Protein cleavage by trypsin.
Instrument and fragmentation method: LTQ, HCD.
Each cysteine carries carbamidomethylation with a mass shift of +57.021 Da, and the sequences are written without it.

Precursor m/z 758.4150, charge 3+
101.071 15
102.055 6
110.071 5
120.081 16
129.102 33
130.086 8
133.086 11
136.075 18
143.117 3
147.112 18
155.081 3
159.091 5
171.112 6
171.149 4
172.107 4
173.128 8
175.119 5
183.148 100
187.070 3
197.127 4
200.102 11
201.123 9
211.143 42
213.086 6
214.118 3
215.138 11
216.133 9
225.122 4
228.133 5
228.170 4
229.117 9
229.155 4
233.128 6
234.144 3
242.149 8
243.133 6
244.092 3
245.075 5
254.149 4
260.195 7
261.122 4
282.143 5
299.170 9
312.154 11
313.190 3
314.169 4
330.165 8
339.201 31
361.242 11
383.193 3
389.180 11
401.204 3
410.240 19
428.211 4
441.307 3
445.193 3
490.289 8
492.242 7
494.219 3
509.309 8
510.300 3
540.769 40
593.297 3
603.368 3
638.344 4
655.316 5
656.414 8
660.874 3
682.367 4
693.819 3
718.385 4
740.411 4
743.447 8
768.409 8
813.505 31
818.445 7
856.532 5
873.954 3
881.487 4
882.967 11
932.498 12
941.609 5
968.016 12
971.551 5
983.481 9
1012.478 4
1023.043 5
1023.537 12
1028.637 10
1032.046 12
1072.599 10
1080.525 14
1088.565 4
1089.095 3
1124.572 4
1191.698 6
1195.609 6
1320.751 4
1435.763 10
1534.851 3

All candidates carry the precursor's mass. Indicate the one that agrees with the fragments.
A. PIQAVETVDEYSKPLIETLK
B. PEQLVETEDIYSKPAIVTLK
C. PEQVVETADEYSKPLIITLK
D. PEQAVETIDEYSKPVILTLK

A
How many b and y ions does each candidate match? 24 for A, 3 for B, 3 for C and 4 for D.

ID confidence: 99%
Fragment annotation: 183.148 a2 | 211.143 b2 | 129.102 y1-H2O | 813.505 y7 | 339.201 b3 | 410.240 b4 | 147.112 y1 | 136.075 imm(Y) | 101.071 imm(Q) | 1023.537 y18-NH3++ | 1032.046 y18++ | 968.016 y17++ | 932.498 y16++ | 312.154 internal-VET-H2O | 882.967 y15++ | 215.138 internal-TL | 361.242 y3 | 200.102 internal-QA | 1028.637 y9 | 1435.763 y12 | 299.170 internal-QAV | 201.123 internal-TV | 229.117 internal-VE | 216.133 internal-SK | 242.149 internal-IQ | 130.086 y1-NH3 | 490.289 y4 | 509.309 b5 | 173.128 internal-TV-CO | 330.165 internal-VET | 818.445 y14++ | 260.195 y2 | 171.112 internal-AV | 102.055 imm(E) | 243.133 internal-IE | 1191.698 y10 | 1023.043 y18-H2O++ | 245.075 internal-DE | 941.609 y8 | 225.122 internal-IE-H2O | 428.211 internal-QAVE | 197.127 internal-TL-H2O | 1320.751 y11 | 718.385 y12++ | 638.344 b6 | 172.107 internal-QA-CO | 873.954 y15-H2O++ | 445.193 internal-ETVD | 603.368 y5 | 660.874 y11++ | 401.204 internal-AVET | 143.117 internal-AV-CO | 1534.851 y13